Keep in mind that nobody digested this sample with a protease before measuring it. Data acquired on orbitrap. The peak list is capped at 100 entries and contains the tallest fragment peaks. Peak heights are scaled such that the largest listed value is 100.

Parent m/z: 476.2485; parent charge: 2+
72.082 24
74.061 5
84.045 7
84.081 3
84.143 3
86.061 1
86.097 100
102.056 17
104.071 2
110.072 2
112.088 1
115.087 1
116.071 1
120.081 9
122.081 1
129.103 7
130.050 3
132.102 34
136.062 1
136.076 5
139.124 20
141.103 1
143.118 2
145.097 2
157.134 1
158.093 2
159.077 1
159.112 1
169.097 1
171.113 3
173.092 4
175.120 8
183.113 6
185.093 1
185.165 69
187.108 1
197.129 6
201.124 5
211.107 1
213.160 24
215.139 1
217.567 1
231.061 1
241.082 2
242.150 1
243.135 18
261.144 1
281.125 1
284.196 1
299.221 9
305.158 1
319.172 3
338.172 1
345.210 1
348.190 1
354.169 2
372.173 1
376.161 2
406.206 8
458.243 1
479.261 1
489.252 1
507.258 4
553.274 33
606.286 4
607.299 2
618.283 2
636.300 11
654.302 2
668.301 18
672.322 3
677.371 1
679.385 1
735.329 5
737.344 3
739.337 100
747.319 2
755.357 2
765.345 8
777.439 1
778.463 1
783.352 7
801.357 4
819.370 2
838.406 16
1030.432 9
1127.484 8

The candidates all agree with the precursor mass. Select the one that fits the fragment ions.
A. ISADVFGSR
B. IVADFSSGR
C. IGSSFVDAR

Result: B, IVADFSSGR. Matched b and y fragment ions: 4 for A, 9 for B and 3 for C.

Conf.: confident, 99%
Assigned peaks: 86.097 [imm L/I] | 739.337 [y7] | 185.165 [a2] | 553.274 [y5] | 213.160 [b2] | 72.082 [imm V] | 668.301 [y6] | 838.406 [y8] | 120.081 [imm F] | 406.206 [y4] | 175.120 [y1] | 171.113 [VA internal] | 319.172 [y3] | 143.118 [VA-CO internal] | 158.093 [y1-NH3] | 284.196 [b3] | 112.088 [imm R-NH3]